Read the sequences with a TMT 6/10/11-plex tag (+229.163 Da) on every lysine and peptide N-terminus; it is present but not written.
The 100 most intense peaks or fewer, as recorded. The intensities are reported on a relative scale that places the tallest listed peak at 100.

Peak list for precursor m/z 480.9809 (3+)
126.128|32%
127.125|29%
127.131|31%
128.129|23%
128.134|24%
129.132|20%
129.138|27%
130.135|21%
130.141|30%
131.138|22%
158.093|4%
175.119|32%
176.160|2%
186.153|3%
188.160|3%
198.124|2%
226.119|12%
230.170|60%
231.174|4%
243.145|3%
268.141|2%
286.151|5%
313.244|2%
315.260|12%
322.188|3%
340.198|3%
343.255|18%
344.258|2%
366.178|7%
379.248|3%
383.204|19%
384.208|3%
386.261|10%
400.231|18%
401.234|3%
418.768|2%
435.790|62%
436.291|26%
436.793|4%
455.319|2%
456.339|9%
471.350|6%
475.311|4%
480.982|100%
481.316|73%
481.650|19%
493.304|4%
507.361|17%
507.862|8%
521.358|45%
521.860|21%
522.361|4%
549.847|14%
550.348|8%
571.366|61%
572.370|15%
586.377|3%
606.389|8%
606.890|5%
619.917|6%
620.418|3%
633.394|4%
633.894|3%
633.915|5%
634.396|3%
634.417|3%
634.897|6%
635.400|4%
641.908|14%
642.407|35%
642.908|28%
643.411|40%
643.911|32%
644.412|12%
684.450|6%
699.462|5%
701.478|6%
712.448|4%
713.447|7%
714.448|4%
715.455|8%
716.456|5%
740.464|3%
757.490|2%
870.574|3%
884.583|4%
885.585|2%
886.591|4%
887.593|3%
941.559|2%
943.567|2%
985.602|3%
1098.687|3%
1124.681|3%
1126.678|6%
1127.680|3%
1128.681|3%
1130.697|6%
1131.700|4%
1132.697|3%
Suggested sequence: ILDIKPQR
Estimated confidence: confident, 99%
Modified residues: only the fixed ones | Monoisotopic mass: 1439.9230 Da | Precursor mass error: -1.5 ppm | Bond coverage: 6 of 7 | Protein: Beta-lactamase-like protein 2 homolog (CG12375, Q9VLS9) | Protein positions: 186-193 | Protein's organism: Drosophila melanogaster | Precursor neutral mass: 1439.921 Da
Peak annotations: p(3+) (480.982); p(3+)+i (481.316); y_5(2+) (435.790); b_3 (571.366); intact tag (230.170); b_5(2+) (521.358); y_1 (175.119); reporter (126.128); reporter (127.131); reporter (130.141); reporter (127.125); reporter (129.138); y_5(2+)+i (436.291); reporter (128.134); reporter (128.129); reporter (131.138); b_5(2+)+i (521.860); reporter (130.135); reporter (129.132); p(3+)+2i (481.650); y_3-NH3 (383.204); y_3 (400.231); b_1 (343.255); b_3+i (572.370); y_7(2+) (549.847); a_1 (315.260); internal PQ (226.119); b_2 (456.339); y_7(2+)+i (550.348); internal IK (471.350); b_4 (684.450); y_2-NH3 (286.151); internal LDIK (699.462); b_7(2+) (633.915); intact tag+i (231.174); y_6(2+) (493.304); y_5(2+)+2i (436.793); p-NH3(3+) (475.311); y_1-NH3 (158.093); b_5(2+)+2i (522.361); y_4(2+) (379.248); y_7 (1098.687); y_5 (870.574); y_3-NH3+i (384.208); y_3+i (401.234); y_6 (985.602); internal DIK (586.377); y_4-NH3 (740.464); b_7(2+)+i (634.417); internal KP (455.319); y_4 (757.490); internal PQ-CO (198.124); b_1+i (344.258)

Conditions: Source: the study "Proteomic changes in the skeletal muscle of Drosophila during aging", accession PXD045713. Sample origin: Drosophila melanogaster. The sample: run type: fraction series; strain: w1118; material: thorax (skeletal muscle), male; mixed conditions: age 1 week and 8 weeks; fraction: 11. Proteolysis: trypsin. Mass spectrometer: Orbitrap Fusion. Fragmentation method: HCD.